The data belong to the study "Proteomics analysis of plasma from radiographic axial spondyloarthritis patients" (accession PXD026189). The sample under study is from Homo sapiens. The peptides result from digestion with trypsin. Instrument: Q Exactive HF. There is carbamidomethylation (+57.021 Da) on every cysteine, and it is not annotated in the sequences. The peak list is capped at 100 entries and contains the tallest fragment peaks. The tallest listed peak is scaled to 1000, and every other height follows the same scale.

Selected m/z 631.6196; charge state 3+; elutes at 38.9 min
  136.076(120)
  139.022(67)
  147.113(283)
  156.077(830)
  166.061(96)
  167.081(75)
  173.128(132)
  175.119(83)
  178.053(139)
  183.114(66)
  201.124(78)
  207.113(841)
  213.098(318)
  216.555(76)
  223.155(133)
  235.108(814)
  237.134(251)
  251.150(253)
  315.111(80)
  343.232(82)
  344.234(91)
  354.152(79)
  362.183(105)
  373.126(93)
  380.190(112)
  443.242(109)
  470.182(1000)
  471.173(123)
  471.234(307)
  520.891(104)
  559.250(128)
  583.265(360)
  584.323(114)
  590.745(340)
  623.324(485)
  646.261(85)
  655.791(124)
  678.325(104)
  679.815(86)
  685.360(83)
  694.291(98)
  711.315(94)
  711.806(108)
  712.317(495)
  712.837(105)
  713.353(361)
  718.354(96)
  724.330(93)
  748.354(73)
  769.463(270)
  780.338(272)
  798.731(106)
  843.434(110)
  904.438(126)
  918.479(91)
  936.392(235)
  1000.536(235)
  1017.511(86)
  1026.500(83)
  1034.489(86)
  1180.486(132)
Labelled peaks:
ion	m/z
y1 +H	156.077
y2 +G	213.098
y3 +C	373.126
y4 +P	470.182
y5 +L	583.265
y6 +E	712.317
y8 +SH	936.392
y10 +PM[Oxidation]	1180.486
y10++	590.745
y12++ +LE	711.806
y13++ +H	780.338
b2 +SF	235.108
b4 +VH	471.234
b5 +L	584.323
b6 +E	713.353
b11++	655.791
y6-H2O	694.291
y11-H2O++	646.261
y12-CH4SO++	679.815
a2	207.113
a4	443.242
a6	685.360
HL-CO internal	223.155
VH internal	237.134
HL internal	251.150
PCG internal	315.111
HLE-H2O internal	362.183
HLE internal	380.190
PM[Oxidation]SHEL internal	711.315
Sequences that fit:
* SFVHLEPM[Oxidation]SHELPCGH | very likely
Mods: oxidation on M8
Calculated monoisotopic mass: 1891.8345 Da
Precursor error: +1.3 ppm
Bonds covered: 12 of 15
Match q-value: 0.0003
Source protein: Alpha-2-macroglobulin (A2M, P01023)
Residues: 457-472